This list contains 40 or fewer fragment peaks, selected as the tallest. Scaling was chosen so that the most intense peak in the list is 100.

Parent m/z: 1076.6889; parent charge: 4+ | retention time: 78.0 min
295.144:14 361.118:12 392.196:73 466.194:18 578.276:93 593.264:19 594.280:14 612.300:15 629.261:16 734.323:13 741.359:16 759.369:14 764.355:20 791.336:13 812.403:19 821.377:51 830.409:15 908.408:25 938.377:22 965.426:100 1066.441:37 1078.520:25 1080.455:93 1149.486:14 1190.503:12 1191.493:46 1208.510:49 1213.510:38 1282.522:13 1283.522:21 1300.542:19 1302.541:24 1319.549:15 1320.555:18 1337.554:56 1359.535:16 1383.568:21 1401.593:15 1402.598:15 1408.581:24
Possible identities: {"FFTSHNGM[+15.9949]QFSTWDNDNDKFEGNC[+57.0215]AEQDGSGWWMNK": "high"}
PTMs: oxidation on M8 and carbamidomethylation on C24; Chemical formula: C186H251N51O63S3; Calculated monoisotopic mass: 4302.7167 Da; Precursor error: +2.3 ppm; Share of listed intensity explained: 82%; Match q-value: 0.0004; Organism: Homo sapiens; Residues the ladder does not order: T3-N6, G7-M8, W13-C24, M34-K36
Interpreted peaks:
295.144 14 b2
361.118 12 int C[+57.0215]AE
392.196 73 y3
466.194 18 ?
578.276 93 y4
593.264 19 ?
594.280 14 ?
612.300 15 ?
629.261 16 ?
734.323 13 b6
741.359 16 ?
759.369 14 ?
764.355 20 y5
791.336 13 ?
812.403 19 ?
821.377 51 y6
830.409 15 ?
908.408 25 y7
938.377 22 b8
965.426 100 y8
1066.441 37 b9
1078.520 25 ?
1080.455 93 y9
1149.486 14 ?
1190.503 12 y10-H2O
1191.493 46 y10-NH3
1208.510 49 y10
1213.510 38 b10
1282.522 13 b11-H2O
1283.522 21 b11-NH3
1300.542 19 b11
1302.541 24 b22-H2O 2+
1319.549 15 y11-H2O
1320.555 18 y11-H2O M+1
1337.554 56 y11
1359.535 16 ?
1383.568 21 b12-H2O
1401.593 15 b12
1402.598 15 b12 M+1
1408.581 24 y12

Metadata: The origin of the sample is Homo sapiens. Recorded for this sample: material: wound fluid; clinical group: fingertip amputation wound; treatment: silicone finger cap. The protease here was trypsin. The measurements were made on Q Exactive HF.